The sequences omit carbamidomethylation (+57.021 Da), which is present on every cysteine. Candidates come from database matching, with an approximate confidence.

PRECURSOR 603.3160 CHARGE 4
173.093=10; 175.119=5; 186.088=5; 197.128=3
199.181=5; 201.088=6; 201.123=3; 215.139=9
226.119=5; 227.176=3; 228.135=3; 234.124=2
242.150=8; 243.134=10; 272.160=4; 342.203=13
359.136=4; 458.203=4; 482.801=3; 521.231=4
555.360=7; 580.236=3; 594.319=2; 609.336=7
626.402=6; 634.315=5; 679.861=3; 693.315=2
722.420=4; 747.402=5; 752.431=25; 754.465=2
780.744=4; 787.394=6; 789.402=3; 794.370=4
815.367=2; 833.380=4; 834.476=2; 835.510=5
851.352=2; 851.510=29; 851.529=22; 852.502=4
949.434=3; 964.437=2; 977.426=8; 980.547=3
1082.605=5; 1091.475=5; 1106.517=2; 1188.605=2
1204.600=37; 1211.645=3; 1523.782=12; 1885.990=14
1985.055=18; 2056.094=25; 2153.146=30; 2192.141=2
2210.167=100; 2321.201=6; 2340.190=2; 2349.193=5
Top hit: AEGPAVERLEFEVQVGPRAAER
P(correct): 0.90
Elemental formula: C104H168N32O34
Calculated monoisotopic mass: 2409.2401 Da
Precursor mass error: -2.1 ppm
Share of listed intensity explained: 46%
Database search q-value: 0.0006
Order not fixed by the main ion series: A1-E2, E7-E10, V13-E21
Annotation: y20 = 2210.167 | y19 = 2153.146 | y18 = 2056.094 | y17 = 1985.055 | y16 = 1885.990 | a2 = 173.093 | LE internal = 243.134 | LE-CO internal = 215.139 | y21-H2O = 2321.201 | b2 = 201.088 | GPA internal = 226.119 | y1 = 175.119 | y10 = 1082.605 | y12 2+ = 679.861 | y11 = 1211.645 | VQ internal = 228.135 | y20-H2O = 2192.141

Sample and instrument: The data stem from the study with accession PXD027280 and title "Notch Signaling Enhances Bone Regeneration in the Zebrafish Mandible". Material from Danio rerio was analysed. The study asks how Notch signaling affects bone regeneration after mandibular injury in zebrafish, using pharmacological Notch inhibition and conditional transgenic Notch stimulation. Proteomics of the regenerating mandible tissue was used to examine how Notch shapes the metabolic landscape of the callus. Proteins were cut into peptides with trypsin. The spectra were recorded on Q Exactive HF. These are deconvoluted peaks, so an ion of higher charge, the precursor included, can appear at its 1+ m/z.